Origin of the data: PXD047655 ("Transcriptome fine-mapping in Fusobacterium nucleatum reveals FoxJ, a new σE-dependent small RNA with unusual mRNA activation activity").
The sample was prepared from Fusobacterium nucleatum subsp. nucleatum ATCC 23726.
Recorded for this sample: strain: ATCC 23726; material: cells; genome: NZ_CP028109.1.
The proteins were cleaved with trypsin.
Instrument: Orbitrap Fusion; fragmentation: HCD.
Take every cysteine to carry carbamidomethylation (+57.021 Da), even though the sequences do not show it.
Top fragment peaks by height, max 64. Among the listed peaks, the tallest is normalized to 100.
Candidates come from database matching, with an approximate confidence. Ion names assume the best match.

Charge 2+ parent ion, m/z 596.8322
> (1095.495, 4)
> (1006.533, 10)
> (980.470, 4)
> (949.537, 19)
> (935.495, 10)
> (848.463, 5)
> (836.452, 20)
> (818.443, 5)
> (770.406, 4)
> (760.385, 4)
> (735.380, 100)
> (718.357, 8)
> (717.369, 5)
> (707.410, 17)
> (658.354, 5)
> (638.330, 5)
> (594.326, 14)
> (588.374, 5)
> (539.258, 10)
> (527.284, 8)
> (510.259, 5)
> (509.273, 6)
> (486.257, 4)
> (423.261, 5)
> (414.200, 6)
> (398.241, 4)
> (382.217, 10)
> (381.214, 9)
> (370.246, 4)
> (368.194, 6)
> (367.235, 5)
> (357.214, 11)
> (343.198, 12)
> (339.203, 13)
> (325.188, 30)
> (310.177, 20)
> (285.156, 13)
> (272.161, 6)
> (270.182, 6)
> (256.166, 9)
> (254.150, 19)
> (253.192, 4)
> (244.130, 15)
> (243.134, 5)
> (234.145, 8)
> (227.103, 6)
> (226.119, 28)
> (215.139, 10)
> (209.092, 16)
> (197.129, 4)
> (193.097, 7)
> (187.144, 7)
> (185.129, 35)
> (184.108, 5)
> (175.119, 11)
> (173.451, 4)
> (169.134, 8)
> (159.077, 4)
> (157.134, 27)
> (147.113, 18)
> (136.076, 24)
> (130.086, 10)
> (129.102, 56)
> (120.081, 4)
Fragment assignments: 129.102 [y1-H2O], 130.086 [y1-NH3], 136.076 [imm(Y)], 147.113 [y1], 226.119 [b2-H2O], 227.103 [b2-NH3], 244.130 [b2], 285.156 [int(LGN)], 310.177 [y2], 339.203 [b3-H2O], 357.214 [b3], 398.241 [int(LGNI)], 414.200 [int(ELGN)], 423.261 [y3], 486.257 [b4], 594.326 [y5], 707.410 [y6], 770.406 [b7], 818.443 [y7-H2O], 836.452 [y7], 949.537 [y8]
Rank 1: DKLELGNIYK
Estimated confidence: 0.50
Other contenders: DKLEIGNIYK 0.50